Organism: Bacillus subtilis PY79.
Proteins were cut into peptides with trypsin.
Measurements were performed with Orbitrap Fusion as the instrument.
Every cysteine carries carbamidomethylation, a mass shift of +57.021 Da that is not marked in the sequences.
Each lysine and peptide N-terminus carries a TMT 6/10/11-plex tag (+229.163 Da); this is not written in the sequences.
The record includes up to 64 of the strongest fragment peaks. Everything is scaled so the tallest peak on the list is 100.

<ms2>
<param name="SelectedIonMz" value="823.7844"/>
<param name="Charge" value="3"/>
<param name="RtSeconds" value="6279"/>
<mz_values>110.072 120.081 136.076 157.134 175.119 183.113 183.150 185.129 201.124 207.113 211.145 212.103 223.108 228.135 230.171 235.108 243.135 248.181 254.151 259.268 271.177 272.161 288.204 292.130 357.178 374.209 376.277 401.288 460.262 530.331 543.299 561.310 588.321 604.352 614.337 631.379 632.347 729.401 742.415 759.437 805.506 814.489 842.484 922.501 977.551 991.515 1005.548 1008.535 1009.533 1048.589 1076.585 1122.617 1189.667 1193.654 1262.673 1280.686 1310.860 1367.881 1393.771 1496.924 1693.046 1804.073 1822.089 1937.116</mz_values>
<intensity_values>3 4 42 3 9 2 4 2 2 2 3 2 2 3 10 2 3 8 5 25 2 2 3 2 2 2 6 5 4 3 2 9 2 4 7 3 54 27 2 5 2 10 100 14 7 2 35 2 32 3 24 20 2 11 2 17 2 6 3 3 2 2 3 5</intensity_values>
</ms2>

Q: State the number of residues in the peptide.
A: Number of residues: 20.

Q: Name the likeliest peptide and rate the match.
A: TETAPLYALSAISYQTELLR (99%)

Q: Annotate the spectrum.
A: 842.48: b6 | 632.35: b4 | 136.08: Imm-Y | 1005.55: b7 | 1009.53: y8 | 729.40: b5 | 1076.59: b8 | 1122.62: y9 | 1280.69: y11 | 922.50: y7 | 1193.65: y10 | 814.49: a6 | 230.17: tag ion | 175.12: y1 | 561.31: b3 | 614.34: b4-H2O | 977.55: a7 | 759.44: y6 | 254.15: int ALS-H2O | 401.29: y3 | 604.35: a4 | 460.26: b2 | 183.15: int PL-CO | 530.33: y4 | 1393.77: y12 | 631.38: y5 | 157.13: int AL-CO | 1048.59: a8 | 211.15: int PL | 288.20: y2 | 243.14: int EL | 991.52: y8-H2O | 374.21: int PLY | 207.11: int YA-CO | 235.11: int YA | 201.12: int LS | 272.16: int ALS | 183.11: int LS-H2O | 742.42: y6-NH3 | 1189.67: b9 | 271.18: y2-NH3 | 588.32: y10-H2O++ | 292.13: int YQ | 543.30: b3-H2O | 1262.67: y11-H2O | 185.13: int AL